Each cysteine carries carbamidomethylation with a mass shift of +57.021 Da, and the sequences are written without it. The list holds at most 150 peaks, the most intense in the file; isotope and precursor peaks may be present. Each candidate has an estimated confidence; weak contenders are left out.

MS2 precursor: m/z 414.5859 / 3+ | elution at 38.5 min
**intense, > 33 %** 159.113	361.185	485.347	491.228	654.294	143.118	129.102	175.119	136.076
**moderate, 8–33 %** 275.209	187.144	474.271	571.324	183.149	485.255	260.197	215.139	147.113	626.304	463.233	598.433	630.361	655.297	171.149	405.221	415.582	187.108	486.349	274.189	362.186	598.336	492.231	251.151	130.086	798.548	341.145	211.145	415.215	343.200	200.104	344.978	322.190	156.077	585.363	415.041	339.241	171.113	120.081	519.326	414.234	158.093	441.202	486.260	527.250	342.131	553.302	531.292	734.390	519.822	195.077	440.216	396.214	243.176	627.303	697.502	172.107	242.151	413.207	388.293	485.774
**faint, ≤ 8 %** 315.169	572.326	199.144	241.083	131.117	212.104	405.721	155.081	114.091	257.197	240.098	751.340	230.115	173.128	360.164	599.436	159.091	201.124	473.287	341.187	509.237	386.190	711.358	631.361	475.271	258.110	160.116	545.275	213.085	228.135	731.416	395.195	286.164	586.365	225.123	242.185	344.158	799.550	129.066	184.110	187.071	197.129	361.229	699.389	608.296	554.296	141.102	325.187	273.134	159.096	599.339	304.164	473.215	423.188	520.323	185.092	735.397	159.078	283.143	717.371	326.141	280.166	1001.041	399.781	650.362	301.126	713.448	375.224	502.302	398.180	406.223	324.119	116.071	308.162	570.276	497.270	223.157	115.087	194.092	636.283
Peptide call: SVQETVLPIKK
Probability: 99%
Precursor error: -2.6 ppm
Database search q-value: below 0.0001
Protein match: Methyl-CpG-binding protein 2 (MECP2, P51608)
Observed mass: 1240.736 Da
Stretches of unproven order: S1-V2
Ions assigned: 129.10 y1-H2O | 130.09 y1-NH3 | 147.11 y1 | 159.11 a2 | 160.12 a2+i | 187.11 b2 | 243.18 y4²⁺ | 257.20 y2-H2O | 275.21 y2 | 315.17 b3 | 339.24 internal-PIK | 388.29 y3 | 399.78 y7²⁺ | 485.35 y4 | 486.35 y4+i | 519.33 y9-H2O²⁺ | 527.25 b5-H2O | 598.43 y5 | 599.44 y5+i | 626.30 b6-H2O | 627.30 b6-H2O+i | 697.50 y6 | 798.55 y7 | 799.55 y7+i

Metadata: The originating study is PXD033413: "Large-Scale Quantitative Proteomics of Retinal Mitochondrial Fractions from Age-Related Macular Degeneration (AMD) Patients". Species of origin: Homo sapiens. Sample conditions: material: retinal pigment epithelium, organelle-enriched fraction; clinical group: early AMD (Minnesota Grading System stage 2). The proteins were cleaved with trypsin. MS/MS acquired on Orbitrap Fusion Lumos.